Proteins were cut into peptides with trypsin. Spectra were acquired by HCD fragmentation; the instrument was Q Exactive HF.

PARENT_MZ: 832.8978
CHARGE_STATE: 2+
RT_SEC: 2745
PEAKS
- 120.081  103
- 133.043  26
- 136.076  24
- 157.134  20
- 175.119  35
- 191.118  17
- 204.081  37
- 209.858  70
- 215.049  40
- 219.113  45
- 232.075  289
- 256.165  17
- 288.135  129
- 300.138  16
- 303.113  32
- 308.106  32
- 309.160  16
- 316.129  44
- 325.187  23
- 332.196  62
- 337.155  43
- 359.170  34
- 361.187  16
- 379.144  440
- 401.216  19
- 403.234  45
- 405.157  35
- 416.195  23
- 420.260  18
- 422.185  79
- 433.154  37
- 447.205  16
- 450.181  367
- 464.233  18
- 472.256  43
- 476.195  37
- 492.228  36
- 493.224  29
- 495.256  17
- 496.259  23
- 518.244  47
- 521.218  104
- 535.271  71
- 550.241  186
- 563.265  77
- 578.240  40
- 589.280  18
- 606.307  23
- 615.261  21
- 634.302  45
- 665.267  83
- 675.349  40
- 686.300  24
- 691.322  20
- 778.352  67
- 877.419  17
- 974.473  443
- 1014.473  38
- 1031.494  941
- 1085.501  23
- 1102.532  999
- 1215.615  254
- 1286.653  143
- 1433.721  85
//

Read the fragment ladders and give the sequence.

From precursor m/z 832.8978 and charge 2+, the neutral mass comes to 1663.781 Da.

y series, C-terminal end first, starting from the mass of water plus a proton (19.018):
y1 175.119: +156.101 = R
y 550.241: +375.122 = a gap, not read here
y 665.267: +115.026 = D
y 778.352: +113.085 = L/I
y 877.419: +99.067 = V
y 974.473: +97.054 = P
y 1031.494: +57.021 = G
y 1102.532: +71.038 = A
y 1215.615: +113.083 = L/I
y 1286.653: +71.038 = A
y 1433.721: +147.068 = F
Remaining mass between the last y ion and MH+: 231.07 = a gap that fits A + C(+57.02) (order open)

b ions: N-terminus first, starting mass one proton (1.007):
b2 232.075: +231.068 = a gap that fits A + C(+57.02) (order open)
b3 379.144: +147.069 = F
b4 450.181: +71.037 = A
b5 563.265: +113.084 = L/I
b6 634.302: +71.037 = A
b7 691.322: +57.020 = G

These steps get as far as [gap 231.068]FALAGPVLD[gap 375.122]R, leaving the gaps open. L stands for leucine or isoleucine, which have the same mass.

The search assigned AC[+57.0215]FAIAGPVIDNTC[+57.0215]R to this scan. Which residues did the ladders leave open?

231.068: AC[+57.0215], 231.068 by calculation
375.122: NTC[+57.0215], 375.121 by calculation
Total: 1663.781 Da calculated, 1663.781 Da from the precursor.

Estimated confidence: secure
Fragment annotation: 175.119 y1 +R, 550.241 y4 +NTC[+57.0215], 665.267 y5 +D, 778.352 y6 +I, 877.419 y7 +V, 974.473 y8 +P, 1031.494 y9 +G, 1102.532 y10 +A, 1215.615 y11 +I, 1286.653 y12 +A, 1433.721 y13 +F, 232.075 b2 +AC[+57.0215], 379.144 b3 +F, 450.181 b4 +A, 563.265 b5 +I, 634.302 b6 +A, 691.322 b7 +G, 1014.473 y9-NH3, 1085.501 y10-NH3, 204.081 a2, 422.185 a4, 535.271 a5, 606.307 a6, 191.118 int FA-CO, 219.113 int FA, 256.165 int AIA, 308.106 int C[+57.0215]F, 325.187 int AGPV, 332.196 int FAI, 403.234 int FAIA, 492.228 int C[+57.0215]FAI, 120.081 imm(F), 133.043 imm(C(cam))